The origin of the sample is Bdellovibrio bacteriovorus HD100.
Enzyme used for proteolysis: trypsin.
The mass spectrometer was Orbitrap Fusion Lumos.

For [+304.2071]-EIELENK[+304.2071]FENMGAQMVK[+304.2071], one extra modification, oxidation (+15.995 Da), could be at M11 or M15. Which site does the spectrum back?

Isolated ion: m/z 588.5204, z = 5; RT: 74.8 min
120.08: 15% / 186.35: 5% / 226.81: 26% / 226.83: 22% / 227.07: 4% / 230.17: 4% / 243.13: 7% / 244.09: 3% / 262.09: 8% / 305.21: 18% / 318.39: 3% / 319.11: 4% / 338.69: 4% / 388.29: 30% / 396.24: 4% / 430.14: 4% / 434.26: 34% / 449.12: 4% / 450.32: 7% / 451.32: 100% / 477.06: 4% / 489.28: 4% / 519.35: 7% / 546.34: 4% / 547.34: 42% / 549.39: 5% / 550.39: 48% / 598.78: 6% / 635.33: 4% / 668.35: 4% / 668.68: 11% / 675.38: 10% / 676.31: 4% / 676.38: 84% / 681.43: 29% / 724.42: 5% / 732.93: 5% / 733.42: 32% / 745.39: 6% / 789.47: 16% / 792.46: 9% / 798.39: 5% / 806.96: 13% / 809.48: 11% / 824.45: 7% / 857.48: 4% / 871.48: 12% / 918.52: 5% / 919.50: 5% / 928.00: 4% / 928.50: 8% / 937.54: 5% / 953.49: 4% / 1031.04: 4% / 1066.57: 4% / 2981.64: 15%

The position is M11, as in [+304.2071]-EIELENK[+304.2071]FENM[+15.9949]GAQMVK[+304.2071]. The ions y3 at 681.43, y4 at 809.48 and y6 at 937.54 fit M11 and not M15.

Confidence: almost certain, 99%
Ion assignments: 120.08 is immonium F, 243.13 is int IE, 244.09 is int EN, 262.09 is int NM[+15.9949], 305.21 is intact tag, 319.11 is int NM[+15.9949]G, 434.26 is b1, 451.32 is y1, 519.35 is a2, 547.34 is b2, 550.39 is y2, 676.38 is b3, 681.43 is y3, 724.42 is b7-17^2+, 732.93 is b7^2+, 789.47 is b4, 792.46 is y4-17, 809.48 is y4, 918.52 is b5, 919.50 is b10-17^2+, 928.00 is b10^2+, 928.50 is b10^2+ isotope, 937.54 is y6